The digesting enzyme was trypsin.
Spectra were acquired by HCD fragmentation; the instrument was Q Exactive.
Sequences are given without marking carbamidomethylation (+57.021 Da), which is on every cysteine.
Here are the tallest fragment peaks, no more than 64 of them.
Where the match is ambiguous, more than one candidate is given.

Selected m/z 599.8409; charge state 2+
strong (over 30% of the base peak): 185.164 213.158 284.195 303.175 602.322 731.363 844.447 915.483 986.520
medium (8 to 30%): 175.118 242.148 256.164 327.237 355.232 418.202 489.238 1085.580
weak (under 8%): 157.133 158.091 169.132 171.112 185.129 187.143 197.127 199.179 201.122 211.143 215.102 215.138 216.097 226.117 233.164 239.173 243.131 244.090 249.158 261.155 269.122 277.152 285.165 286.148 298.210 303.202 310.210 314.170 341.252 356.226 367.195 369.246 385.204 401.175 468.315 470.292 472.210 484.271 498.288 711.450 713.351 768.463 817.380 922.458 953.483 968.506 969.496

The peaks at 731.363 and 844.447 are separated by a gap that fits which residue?
The interval measures 113.084 and matches leucine or isoleucine (L/I), residue mass 113.084.

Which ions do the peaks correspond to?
{"y9+": 986.520, "y2+": 303.175, "a2+": 185.164, "b2+": 213.158, "y6+": 731.363, "y7+": 844.447, "b3+": 284.195, "y5+": 602.322, "y8+": 915.483, "y4+": 489.238, "b4+": 355.232, "y1+": 175.118, "int(VAA)": 242.148, "y10+": 1085.580, "int(AAL)": 256.164, "a4+": 327.237, "y3+": 418.202, "int(LE)": 243.131, "int(AALE)": 385.204, "int(VA)": 171.112, "y2-NH3+": 286.148, "int(AL)": 185.129, "int(LE-CO)": 215.138, "int(AL-CO)": 157.133, "int(ALE)": 314.170, "y6-H2O+": 713.351, "y2-H2O+": 285.165, "y9-H2O+": 968.506, "y3-NH3+": 401.175, "int(DQ)": 244.090, "y1-NH3+": 158.091, "b5+": 468.315, "y4-NH3+": 472.210, "y9-NH3+": 969.496, "int(DQ-CO)": 216.097}

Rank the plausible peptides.
IVAALELADQR, probability 0.99

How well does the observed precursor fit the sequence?
The deviation from the calculated m/z of 599.8431 is -3.7 ppm.

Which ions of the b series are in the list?
b2, b3, b4 and b5.